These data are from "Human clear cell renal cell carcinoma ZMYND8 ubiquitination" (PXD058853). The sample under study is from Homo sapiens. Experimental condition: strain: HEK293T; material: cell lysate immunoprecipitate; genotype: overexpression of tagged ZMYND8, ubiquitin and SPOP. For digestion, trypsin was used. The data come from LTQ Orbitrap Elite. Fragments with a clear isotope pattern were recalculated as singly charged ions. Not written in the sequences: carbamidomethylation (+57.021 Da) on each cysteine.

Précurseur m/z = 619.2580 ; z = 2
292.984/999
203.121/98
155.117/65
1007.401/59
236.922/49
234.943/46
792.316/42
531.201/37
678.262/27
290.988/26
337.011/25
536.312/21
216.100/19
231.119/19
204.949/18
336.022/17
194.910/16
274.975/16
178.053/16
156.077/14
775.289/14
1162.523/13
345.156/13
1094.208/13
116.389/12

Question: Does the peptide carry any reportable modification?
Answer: No, none to report.

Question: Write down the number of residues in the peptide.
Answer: The peptide is 10 residues long.

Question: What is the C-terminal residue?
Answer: H = histidine.

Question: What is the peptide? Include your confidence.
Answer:
  VMSQNFTNCH (prob. 99%)

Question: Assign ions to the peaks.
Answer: 156.077 y1, 203.121 a2, 231.119 b2, 531.201 y4, 678.262 y5, 775.289 y6-17, 792.316 y6, 1007.401 y8